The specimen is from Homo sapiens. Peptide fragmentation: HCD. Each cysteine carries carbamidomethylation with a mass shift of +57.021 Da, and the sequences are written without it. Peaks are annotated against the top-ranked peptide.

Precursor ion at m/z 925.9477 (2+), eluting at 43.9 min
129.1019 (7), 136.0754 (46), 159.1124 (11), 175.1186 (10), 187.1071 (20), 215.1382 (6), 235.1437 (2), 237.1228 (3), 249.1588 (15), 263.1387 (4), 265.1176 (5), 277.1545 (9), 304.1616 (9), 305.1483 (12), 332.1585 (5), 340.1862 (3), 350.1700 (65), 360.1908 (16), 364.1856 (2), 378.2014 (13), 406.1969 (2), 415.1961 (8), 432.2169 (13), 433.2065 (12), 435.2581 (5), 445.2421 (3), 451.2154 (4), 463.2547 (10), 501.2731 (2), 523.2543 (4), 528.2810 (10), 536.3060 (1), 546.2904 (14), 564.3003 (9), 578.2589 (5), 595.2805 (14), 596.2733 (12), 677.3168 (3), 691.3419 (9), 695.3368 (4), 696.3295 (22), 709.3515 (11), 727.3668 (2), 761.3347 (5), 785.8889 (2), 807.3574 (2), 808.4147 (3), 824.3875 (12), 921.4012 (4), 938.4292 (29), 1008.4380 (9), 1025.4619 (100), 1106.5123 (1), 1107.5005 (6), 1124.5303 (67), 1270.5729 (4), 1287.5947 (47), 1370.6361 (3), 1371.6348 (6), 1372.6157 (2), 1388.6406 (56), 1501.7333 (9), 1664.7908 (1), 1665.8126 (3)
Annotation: y1 = 175.1186, y2 = 304.1616, y3 = 432.2169, y4 = 595.2805, y5 = 696.3295, y6 = 824.3875, y7 = 938.4292, y8 = 1025.4619, y9 = 1124.5303, y10 = 1287.5947, y11 = 1388.6406, y12 = 1501.7333, y13 = 1664.7908, b2 = 187.1071, b3 = 350.1700, b4 = 463.2547, b5 = 564.3003, b6 = 727.3668, y3-17 = 415.1961, y4-17 = 578.2589, y6-17 = 807.3574, y7-17 = 921.4012, y8-17 = 1008.4380, y9-18 = 1106.5123, y9-17 = 1107.5005, y10-17 = 1270.5729, y11-18 = 1370.6361, b3-18 = 332.1585, b4-18 = 445.2421, b5-18 = 546.2904, b6-18 = 709.3515, b7-18 = 808.4147, a2 = 159.1124, a4 = 435.2581, a5 = 536.3060, internal-IT = 215.1382, internal-VY-28 = 235.1437, internal-TY-28 = 237.1228, internal-YI-28 = 249.1588, internal-VY = 263.1387, internal-TY = 265.1176, internal-YI = 277.1545, internal-YIT-18 = 360.1908, internal-TYV = 364.1856, internal-YIT = 378.2014, internal-TYVS = 451.2154, Y immonium = 136.0754
Best hit: SVYITYVSNQTYQER 0.99
Modifications: none
Cleavages seen: 13 of 14
Taxon: Homo sapiens
Precursor neutral mass: 1849.881 Da